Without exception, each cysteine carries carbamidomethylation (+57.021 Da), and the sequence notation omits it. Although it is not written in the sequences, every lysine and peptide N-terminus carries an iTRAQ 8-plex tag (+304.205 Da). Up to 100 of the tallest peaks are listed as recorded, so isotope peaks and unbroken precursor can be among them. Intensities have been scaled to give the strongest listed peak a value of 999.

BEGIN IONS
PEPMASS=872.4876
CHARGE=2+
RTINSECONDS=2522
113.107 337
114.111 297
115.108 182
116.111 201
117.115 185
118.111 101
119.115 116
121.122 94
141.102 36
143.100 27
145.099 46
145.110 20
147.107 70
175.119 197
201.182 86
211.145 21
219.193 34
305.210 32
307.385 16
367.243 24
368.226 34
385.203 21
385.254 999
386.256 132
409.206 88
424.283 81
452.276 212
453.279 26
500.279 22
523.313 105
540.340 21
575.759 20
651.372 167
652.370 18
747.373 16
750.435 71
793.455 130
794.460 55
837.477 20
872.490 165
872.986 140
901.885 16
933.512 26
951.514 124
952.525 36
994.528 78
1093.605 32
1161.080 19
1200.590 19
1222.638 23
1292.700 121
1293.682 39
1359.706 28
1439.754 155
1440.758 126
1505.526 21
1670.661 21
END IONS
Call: FAQVSNPPVDPIR (confidence 99%)
Elemental formula: C72[13C]7H126N21[15N]O22
Monoisotopic mass: 1742.9622 Da
Precursor error: -0.9 ppm
Explained intensity: 84%
Observed mass: 1742.961 Da
Order taken from the database: P7-V9, P11-I12
Peak assignments:
y1	175.12
y3	385.25
y4	500.28
y7	793.46
y9	994.53
y10	1093.61
y12	1292.70
b1	452.28
b2	523.31
b3	651.37
b4	750.44
b5	837.48
b6	951.51
b10	1359.71
y3-H2O	367.24
y3-NH3	368.23
b6-H2O	933.51
b11-NH3	1439.75
a1	424.28
int(PI)	211.15
int(PPVD)	409.21
tag ion	305.21
reporter ion	113.11
reporter ion	114.11
reporter ion	115.11
reporter ion	116.11
reporter ion	117.12
reporter ion	118.11
reporter ion	119.12
reporter ion	121.12
y3 13C	386.26
b1 13C	453.28
b3 13C	652.37
y7 13C	794.46
b6 13C	952.53
b11-NH3 13C	1440.76

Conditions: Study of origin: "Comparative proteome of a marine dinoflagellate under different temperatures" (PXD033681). Organism of origin: Prorocentrum donghaiense. Trizol protein extraction, reduction/alkylation, trypsin digestion, C18 desalting, iTRAQ 8-plex labelling, high-pH reversed-phase fractionation, nano-LC-MS/MS on a Q Exactive. The sample: material: cells; medium: K medium in filtered seawater (30 psu); itraq mix: 19, 22, 25 and 28 °C, two biological replicates each. Digestion enzyme: trypsin. For these measurements the instrument was Q Exactive and fragmentation was done by HCD.